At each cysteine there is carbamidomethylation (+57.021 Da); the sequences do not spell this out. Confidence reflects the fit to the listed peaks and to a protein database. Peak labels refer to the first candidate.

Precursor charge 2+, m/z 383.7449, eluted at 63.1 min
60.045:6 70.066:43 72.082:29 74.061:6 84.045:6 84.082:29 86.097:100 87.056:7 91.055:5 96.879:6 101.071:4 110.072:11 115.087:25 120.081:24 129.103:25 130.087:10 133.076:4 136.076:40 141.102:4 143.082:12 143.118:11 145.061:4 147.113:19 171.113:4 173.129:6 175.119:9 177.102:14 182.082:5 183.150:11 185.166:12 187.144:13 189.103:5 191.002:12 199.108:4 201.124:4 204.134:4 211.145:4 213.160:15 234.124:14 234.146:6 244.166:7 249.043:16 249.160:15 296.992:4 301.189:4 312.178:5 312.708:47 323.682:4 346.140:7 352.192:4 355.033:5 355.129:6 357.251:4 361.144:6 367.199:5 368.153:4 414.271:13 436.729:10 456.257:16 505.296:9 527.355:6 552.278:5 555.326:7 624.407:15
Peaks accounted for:
y1 +K: 147.113
y2 +P: 244.166
y3 +G: 301.189
y4 +L: 414.271
y5 +I: 527.355
y6 +P: 624.407
y6²⁺: 312.708
b2 +AA: 143.082
y1-H2O: 129.103
y1-NH3: 130.087
a2: 115.087
immonium P: 70.066
immonium K-NH3: 84.082
immonium L/I: 86.097
First choice: AAPILGPK - high
Formula: C36H63N9O9
Mass error: +0.5 ppm
Matched intensity: 45%
Species: Saccharomyces cerevisiae
Precursor neutral mass: 765.475 Da

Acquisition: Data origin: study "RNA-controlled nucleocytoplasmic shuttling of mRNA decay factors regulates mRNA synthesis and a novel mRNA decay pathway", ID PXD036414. In terms of species, the sample is from Saccharomyces cerevisiae. FLAG-tagged Xrn1 interactome affinity purified from yeast, separated by SDS-PAGE, in-gel trypsin digestion, LC-MS/MS on Q Exactive. The sample: treatment: anti-FLAG pull-down (bait Xrn1-FLAG); extract: SDS-PAGE in-gel tryptic digest. Digestion protease: trypsin. Tandem mass spectra were obtained on Q Exactive by means of HCD fragmentation.